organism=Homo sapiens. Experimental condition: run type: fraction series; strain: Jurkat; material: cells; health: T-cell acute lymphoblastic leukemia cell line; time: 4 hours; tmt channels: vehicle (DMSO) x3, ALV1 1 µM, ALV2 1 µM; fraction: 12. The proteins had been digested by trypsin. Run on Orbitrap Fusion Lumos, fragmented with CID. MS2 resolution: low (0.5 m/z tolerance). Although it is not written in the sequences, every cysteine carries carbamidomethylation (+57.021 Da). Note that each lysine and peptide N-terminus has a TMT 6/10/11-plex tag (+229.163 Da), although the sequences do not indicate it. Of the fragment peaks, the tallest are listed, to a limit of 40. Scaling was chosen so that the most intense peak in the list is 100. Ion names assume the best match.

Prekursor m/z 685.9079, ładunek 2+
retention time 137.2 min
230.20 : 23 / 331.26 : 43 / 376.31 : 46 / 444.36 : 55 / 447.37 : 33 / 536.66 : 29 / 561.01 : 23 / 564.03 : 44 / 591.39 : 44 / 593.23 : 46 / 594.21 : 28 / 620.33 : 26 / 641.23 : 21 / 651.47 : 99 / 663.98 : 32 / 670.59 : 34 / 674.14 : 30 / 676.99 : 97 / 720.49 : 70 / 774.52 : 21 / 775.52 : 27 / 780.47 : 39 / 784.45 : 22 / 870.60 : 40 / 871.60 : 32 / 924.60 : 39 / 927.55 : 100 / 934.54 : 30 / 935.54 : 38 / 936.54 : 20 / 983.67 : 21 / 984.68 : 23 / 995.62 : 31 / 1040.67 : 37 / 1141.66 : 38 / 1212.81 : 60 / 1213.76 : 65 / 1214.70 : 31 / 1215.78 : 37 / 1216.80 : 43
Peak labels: 376.31 = y1 | 447.37 = y2 | 651.47 = y4 | 780.47 = y5 | 927.55 = y6 | 1040.67 = y7 | 331.26 = b1 | 444.36 = b2 | 591.39 = b3 | 720.49 = b4 | 924.60 = b6 | 995.62 = b7 | 676.99 = p-18^2
Shortlist:
1. TIFEGFAK (99%)
PTMs: only the fixed ones | Monoisotopic mass: 1369.8011 Da | Matched intensity: 45% | Cleavages seen: 6 of 7 | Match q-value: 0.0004 | Protein's organism: Homo sapiens | Precursor neutral mass: 1369.801 Da